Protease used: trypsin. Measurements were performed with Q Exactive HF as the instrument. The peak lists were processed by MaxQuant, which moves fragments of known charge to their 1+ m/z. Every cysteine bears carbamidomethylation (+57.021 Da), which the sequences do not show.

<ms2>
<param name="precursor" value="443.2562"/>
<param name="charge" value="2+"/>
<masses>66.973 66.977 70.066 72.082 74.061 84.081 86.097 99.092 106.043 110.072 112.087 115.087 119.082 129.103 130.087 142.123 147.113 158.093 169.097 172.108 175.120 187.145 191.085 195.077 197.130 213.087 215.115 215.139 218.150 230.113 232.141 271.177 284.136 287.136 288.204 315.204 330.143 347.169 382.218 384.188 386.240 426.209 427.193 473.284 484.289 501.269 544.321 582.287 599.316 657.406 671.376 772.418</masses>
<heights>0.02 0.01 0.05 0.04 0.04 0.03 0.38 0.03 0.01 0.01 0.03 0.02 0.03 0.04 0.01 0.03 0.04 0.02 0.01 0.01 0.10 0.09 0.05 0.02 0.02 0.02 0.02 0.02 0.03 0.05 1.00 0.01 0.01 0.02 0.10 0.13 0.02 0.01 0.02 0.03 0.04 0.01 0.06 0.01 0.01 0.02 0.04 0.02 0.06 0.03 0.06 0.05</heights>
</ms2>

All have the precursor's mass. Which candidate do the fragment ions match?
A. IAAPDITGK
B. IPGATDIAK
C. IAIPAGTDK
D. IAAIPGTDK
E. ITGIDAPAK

Candidate E: ITGIDAPAK. In terms of matched b and y ions, the counts are 2 for A, 3 for B, 2 for C, 2 for D and 8 for E.

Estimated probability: 99%
Peaks accounted for:
70.066,immonium P
74.061,immonium T
84.081,immonium K-NH3
86.097,immonium L/I
129.103,y(1)-H2O
130.087,y(1)-NH3
147.113,y(1)
187.145,a(2)
197.130,b(2)-H2O
215.139,b(2)
218.150,y(2)
315.204,y(3)
386.240,y(4)
501.269,y(5)
671.376,y(7)
772.418,y(8)